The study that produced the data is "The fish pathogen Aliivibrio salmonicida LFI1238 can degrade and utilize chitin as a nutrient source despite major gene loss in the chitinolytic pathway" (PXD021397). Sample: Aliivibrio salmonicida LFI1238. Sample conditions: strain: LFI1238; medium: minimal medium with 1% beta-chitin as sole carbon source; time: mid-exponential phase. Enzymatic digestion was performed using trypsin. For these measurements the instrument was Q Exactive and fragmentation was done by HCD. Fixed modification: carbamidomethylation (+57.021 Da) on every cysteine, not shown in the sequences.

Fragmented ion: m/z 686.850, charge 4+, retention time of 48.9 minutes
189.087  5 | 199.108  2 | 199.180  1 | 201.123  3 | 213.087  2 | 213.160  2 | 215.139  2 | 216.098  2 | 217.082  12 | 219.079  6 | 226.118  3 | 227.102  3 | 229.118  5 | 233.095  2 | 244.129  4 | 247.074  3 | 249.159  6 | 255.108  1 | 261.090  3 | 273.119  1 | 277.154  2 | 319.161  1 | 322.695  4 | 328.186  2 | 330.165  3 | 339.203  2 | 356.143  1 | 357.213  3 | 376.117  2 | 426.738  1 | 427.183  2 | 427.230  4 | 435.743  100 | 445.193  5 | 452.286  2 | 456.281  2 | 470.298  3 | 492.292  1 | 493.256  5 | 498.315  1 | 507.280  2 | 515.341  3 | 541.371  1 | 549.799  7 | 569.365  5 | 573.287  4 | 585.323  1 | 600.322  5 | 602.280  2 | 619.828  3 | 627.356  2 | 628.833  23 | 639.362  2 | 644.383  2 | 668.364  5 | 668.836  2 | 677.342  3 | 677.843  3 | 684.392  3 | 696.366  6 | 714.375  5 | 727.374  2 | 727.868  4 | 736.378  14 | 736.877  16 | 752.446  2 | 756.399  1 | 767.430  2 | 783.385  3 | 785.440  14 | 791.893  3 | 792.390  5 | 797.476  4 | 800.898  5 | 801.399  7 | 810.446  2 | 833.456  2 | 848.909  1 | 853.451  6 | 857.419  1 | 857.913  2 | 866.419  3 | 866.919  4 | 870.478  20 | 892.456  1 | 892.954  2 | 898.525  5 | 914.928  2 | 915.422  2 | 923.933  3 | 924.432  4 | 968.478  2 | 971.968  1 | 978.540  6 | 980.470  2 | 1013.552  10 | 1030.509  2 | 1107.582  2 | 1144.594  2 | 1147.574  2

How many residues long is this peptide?
The peptide is 24 residues long.

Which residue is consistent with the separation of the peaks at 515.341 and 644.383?
Gap: 129.042 | Match: glutamate (E) | Residue mass: 129.043

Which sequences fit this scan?
#1 TDLDKLVIDMETNGTLDPEEAIRR, probability 0.99

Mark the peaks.
515.34 = y4, 644.38 = y5, 322.70 = y5++, 870.48 = y7, 435.74 = y7++, 493.26 = y8++, 549.80 = y9++, 600.32 = y10++, 628.83 = y11++, 736.38 = y13++, 800.90 = y14++, 866.42 = y15++, 923.93 = y16++, 980.47 = y17++, 217.08 = b2, 330.17 = b3, 445.19 = b4, 573.29 = b5, 785.44 = b7, 898.53 = b8, 1013.55 = b9, 507.28 = b9++, 1144.59 = b10, 857.42 = b23+++, 498.32 = y4-NH3, 627.36 = y5-NH3, 756.40 = y6-NH3, 853.45 = y7-NH3, 426.74 = y7-H2O++, 427.23 = y7-NH3++, 968.48 = y8-NH3, 619.83 = y11-H2O++, 677.34 = y12-NH3++, 727.37 = y13-H2O++, 727.87 = y13-NH3++, 791.89 = y14-H2O++, 792.39 = y14-NH3++, 857.91 = y15-NH3++, 914.93 = y16-H2O++, 915.42 = y16-NH3++, 971.97 = y17-NH3++, 427.18 = b4-H2O, 668.36 = b6-H2O, 767.43 = b7-H2O, 189.09 = a2, 199.11 = internal PE-CO, 201.12 = internal DL-CO, 213.09 = internal DP, 213.16 = internal LV, 215.14 = internal TL, 216.10 = internal TN, 219.08 = internal DM-CO, 227.10 = internal PE, 229.12 = internal DL, 233.10 = internal ME-CO, 244.13 = internal DK, 247.07 = internal DM, 255.11 = internal TNG-H2O, 261.09 = internal ME, 273.12 = internal TNG, 328.19 = internal VID, 356.14 = internal PEE, 357.21 = internal LDK, 376.12 = internal DME, 456.28 = internal DKLV, 470.30 = internal LDKL, 696.37 = internal PEEAIR, 677.84 = y12-NH3++ M+1, 736.88 = y13++ M+1, 801.40 = y14++ M+1, 866.92 = y15++ M+1, 924.43 = y16++ M+1
Probable second peptide in the scan: LYADTFNKEPELFGFIR, charge 3, m/z 687.36; its peaks: 277.15 = b2, 492.29 = y4, 639.36 = y5, 752.45 = y6, 978.54 = y8, 1107.58 = y9